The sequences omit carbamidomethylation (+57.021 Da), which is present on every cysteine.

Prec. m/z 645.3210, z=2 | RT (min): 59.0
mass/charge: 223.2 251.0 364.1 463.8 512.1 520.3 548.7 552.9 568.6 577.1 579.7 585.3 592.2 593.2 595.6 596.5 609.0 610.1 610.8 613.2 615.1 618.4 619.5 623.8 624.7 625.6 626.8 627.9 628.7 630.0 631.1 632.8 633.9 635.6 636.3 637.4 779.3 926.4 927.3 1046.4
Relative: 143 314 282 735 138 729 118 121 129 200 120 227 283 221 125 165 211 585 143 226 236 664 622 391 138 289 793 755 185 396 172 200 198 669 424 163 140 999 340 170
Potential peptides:
  SYLPDENNLPK 90%
Calculated monoisotopic mass: 1288.6299 Da; Error: -1.9 ppm; Share of listed intensity explained: 30%; Bond coverage: 4 of 10; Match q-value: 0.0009; Order not fixed by the main ion series: S1-Y2, P4-E6, N7-L9, P10-K11
Interpreted peaks:
| m/z | ion |
|---|---|
| 585.3 | y5 |
| 926.4 | y8 +PDE |
| 463.8 | y8++ |
| 520.3 | y9++ +L |
| 251.0 | b2 +SY |
| 364.1 | b3 +L |
| 1046.4 | b9 |
| 223.2 | a2 |
| 927.3 | y8 isotope |

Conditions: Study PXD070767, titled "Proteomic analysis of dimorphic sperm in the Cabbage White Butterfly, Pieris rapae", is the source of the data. The sample derives from Pieris rapae rapae. Experimental condition: health: wild-caught adult male. Enzyme: trypsin. Setup: Orbitrap Fusion Lumos, CID. Fragment m/z values are accurate only to about 0.5.